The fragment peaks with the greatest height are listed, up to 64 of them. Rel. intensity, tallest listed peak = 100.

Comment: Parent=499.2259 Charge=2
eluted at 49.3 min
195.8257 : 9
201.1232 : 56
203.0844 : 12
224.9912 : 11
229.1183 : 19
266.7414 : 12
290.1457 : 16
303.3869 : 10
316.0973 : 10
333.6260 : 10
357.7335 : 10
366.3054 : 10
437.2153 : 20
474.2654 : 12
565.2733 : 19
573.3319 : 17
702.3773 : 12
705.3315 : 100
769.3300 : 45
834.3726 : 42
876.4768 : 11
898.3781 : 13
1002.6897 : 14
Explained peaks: 290.15: y2 +DR; 437.22: y3 +F; 565.27: y4 +Q; 769.33: y6 +GM[Oxidation]; 898.38: y7 +E; 229.12: b2 +VE; 705.33: y6-CH4SO; 834.37: y7-CH4SO; 201.12: a2
Match: VEGM[Oxidation]QFDR, 99%
Modifications: oxidation on M4; Molecular formula: C41H64N12O15S; Calculated mass: 996.4335 Da; Precursor error: +3.8 ppm; Matched intensity: 67%; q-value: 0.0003; Organism: Chlorobaculum tepidum; Precursor neutral mass: 996.437 Da; Specificity: one end was not made by the enzyme; Residues whose order the peaks leave open: G3-M4, D7-R8

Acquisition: organism=Chlorobaculum tepidum TLS. Sample conditions: material: whole cell lysate; time: 20 hours post incubation. The digest was prepared with trypsin. Peptides were fragmented with HCD.